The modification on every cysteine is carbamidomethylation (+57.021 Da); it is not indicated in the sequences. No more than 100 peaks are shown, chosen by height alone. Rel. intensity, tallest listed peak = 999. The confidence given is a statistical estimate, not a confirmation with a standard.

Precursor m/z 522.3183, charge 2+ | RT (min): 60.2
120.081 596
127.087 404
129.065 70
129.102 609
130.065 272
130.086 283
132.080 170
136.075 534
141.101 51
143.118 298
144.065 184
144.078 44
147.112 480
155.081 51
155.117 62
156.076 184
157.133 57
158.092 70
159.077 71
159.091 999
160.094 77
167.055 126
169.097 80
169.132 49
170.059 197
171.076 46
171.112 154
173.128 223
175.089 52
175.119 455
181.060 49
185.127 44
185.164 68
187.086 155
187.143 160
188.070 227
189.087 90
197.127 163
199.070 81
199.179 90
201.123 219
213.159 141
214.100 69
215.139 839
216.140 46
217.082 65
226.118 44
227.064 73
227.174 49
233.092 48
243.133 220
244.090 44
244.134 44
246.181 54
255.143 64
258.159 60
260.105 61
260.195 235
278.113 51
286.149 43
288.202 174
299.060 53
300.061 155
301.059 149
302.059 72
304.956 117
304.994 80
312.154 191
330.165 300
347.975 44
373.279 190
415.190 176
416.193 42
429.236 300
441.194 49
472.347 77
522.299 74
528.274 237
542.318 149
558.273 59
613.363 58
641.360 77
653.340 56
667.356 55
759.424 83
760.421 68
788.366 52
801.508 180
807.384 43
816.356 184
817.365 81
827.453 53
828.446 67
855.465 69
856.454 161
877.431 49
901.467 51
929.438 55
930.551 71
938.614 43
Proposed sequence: LEDTIVLIK
ID confidence: 0.99
Elemental formula: C48H86N10O15; Monoisotopic mass: 1042.6274 Da; Mass error: -5.1 ppm; Share of listed intensity explained: 25%; Bonds covered: 6 of 8; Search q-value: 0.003; Protein's organism: Mus musculus; Neutral mass: 1042.622 Da; Residues the ladder does not order: D3-I5
Peak labels: a2 (215.14), y1-18 (129.10), y1 (147.11), a3 (330.17), y1-17 (130.09), y2 (260.20), b2 (243.13), y3 (373.28), y7 (801.51), y4 (472.35), y8 (930.55), b4-18 (441.19), a2 isotope (216.14), b2 isotope (244.13)

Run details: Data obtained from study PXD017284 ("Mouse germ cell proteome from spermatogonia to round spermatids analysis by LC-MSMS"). Sample organism: Mus musculus. The sample: material: male germ cells; fraction: fraction 2. The protease used was trypsin. Instrument: Q Exactive HF (fragmentation by HCD).